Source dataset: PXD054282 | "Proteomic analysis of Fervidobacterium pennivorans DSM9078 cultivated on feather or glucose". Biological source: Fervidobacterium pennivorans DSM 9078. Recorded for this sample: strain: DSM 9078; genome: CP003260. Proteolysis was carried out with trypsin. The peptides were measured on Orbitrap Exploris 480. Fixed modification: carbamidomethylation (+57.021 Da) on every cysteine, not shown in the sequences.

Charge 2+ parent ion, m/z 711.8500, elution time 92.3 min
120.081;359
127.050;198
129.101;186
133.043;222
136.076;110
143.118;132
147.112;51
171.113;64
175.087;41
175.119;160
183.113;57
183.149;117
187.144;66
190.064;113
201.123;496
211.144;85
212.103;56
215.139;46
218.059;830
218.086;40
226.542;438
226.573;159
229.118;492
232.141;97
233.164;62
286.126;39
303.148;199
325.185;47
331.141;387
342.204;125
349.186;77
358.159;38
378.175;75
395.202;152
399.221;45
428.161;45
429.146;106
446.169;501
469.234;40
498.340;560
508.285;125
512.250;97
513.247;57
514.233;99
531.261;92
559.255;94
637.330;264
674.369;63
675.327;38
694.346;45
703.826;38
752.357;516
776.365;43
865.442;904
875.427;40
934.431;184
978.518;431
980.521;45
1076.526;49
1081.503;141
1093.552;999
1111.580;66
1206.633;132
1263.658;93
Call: DLLFGTTYYW(+15.99)K
Confidence in the match: 0.75
Alternatives: none of these (0.25)
Measured neutral mass: 1421.685 Da
Peak annotations: a2 (201.123), b2 (229.118), Imm-F (120.081), y1-H2O (129.101), y7 (934.431), y8 (1081.503), b3 (342.204), Imm-Y (136.076), y3 (512.250), y2 (349.186), y1 (147.112), y5 (776.365)